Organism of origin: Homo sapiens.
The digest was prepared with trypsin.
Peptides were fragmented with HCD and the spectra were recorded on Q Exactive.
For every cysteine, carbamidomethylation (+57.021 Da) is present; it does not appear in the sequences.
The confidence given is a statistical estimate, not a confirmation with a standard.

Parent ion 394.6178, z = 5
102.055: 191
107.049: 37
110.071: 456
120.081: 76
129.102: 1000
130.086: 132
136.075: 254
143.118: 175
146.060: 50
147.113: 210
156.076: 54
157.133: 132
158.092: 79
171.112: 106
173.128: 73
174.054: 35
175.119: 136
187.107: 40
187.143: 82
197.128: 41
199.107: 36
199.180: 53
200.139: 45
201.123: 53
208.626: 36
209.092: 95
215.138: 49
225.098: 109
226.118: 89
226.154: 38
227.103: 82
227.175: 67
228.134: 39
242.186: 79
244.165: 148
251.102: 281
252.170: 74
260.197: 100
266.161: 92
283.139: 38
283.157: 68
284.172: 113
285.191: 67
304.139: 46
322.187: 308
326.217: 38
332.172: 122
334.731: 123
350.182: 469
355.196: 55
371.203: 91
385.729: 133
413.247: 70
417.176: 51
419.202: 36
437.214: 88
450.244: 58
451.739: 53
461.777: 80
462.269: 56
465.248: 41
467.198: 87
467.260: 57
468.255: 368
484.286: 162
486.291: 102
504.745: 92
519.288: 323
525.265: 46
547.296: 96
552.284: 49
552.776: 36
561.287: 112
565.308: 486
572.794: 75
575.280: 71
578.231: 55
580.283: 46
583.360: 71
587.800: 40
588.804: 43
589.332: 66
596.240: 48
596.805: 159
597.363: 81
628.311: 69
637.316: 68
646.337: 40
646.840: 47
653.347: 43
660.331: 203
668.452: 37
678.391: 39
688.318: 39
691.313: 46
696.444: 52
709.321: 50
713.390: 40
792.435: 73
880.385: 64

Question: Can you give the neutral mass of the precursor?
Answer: M = (m/z − 1.00728) × 5 = 1968.053 Da.

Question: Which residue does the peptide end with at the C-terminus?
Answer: Lysine [K].

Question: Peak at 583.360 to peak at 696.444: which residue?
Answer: gap=113.084; residue=leucine or isoleucine (L/I); residue mass=113.084

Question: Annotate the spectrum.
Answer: Imm-E at 102.055; Imm-H at 110.071; y1-H2O at 129.102; y1-NH3 at 130.086; a2 at 143.118; y1 at 147.113; b2 at 171.112; y4-NH3 2+ at 226.118; b5-H2O 2+ at 226.154; y2-H2O at 266.161; y5 2+ at 283.157; y2 at 284.172; y3 at 371.203; b8 2+ at 413.247; int PPSH at 419.202; y4-H2O at 450.244; y8 2+ at 465.248; int TNHN at 467.198; y4 at 468.255; y5-H2O at 547.296; y5 at 565.308; y10 2+ at 572.794; b6 at 583.360; y11-H2O 2+ at 628.311; y11 2+ at 637.316; b12 2+ at 646.337; b12 2+ isotope at 646.840; y6 at 678.391; b7 at 696.444; y7 at 792.435

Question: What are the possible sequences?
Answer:
  VALKGNIETNHNLPPSHK [99%]

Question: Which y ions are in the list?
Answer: y1, y2, y3, y4, y5, y6, y7, y8, y10 and y11.